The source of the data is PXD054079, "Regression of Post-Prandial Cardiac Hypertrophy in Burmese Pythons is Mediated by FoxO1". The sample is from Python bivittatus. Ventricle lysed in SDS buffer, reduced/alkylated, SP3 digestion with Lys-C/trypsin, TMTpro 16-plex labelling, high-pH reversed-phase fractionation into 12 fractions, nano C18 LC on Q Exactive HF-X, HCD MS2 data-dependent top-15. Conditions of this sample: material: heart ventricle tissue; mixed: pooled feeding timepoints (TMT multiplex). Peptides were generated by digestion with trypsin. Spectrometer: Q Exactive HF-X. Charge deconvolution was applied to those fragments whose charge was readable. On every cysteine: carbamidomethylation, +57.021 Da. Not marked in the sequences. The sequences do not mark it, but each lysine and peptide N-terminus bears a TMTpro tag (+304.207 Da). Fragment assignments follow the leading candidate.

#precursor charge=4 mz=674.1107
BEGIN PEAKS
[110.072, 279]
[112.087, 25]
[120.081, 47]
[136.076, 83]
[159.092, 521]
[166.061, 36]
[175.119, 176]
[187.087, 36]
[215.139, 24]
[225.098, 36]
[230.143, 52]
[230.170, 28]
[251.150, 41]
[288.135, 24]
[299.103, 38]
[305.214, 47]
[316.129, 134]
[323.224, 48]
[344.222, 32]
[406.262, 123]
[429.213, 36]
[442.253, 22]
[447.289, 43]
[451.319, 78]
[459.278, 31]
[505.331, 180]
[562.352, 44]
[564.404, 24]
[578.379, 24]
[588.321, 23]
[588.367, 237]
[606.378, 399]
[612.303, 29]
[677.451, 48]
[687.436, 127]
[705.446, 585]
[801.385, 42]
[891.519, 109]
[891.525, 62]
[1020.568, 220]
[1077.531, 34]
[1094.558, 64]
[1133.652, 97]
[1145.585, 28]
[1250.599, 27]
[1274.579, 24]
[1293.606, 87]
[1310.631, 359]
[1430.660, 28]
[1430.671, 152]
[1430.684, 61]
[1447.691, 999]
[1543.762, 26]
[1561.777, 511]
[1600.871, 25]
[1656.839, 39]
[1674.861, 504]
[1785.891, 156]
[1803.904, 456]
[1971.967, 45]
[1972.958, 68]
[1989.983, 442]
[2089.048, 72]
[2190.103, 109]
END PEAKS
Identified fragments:
| m/z | ion |
|---|---|
| 1447.69 | y11 |
| 705.45 | b4 |
| 159.09 | immonium W |
| 606.38 | b3 |
| 1310.63 | y10 |
| 110.07 | immonium H |
| 588.37 | b3-H2O |
| 1020.57 | b6 |
| 505.33 | b2 |
| 175.12 | y1 |
| 1785.89 | y14-NH3 |
| 1430.67 | y11-NH3 |
| 316.13 | internal WE |
| 687.44 | b4-H2O |
| 406.26 | b1 |
| 1133.65 | b7 |
| 1293.61 | y10-NH3 |
| 136.08 | immonium Y |
| 1972.96 | y15-NH3 iso1 |
| 1094.56 | y8 |
| 891.53 | b5 |
| 230.14 | y3 2+ |
| 677.45 | a4 |
| 305.21 | intact tag |
| 1971.97 | y15-NH3 |
| 801.39 | y6-NH3 |
| 251.15 | internal IH |
| 1656.84 | y13-NH3 |
| 225.10 | internal HS |
| 429.21 | internal WEL |
| 1077.53 | y8-NH3 |
| 459.28 | y3 |
| 612.30 | y9 2+ |
| 1543.76 | y12-NH3 |
| 112.09 | immonium R-NH3 |
| 578.38 | a3 |
| 215.14 | internal LT |
| 288.14 | internal WE-CO |
| 588.32 | y4 |
| 442.25 | y3-NH3 |
Possible sequences:
- TVTVWELIHSEYLTEEQRR	99%
Modified residues: only the fixed ones | Precursor mass error: -0.3 ppm | Intensity explained: 67% | From protein: Plectin isoform X1 (LOC103048428, A0A9F3QTW4) | Residues: 3260-3278 | Precursor neutral mass: 2692.414 Da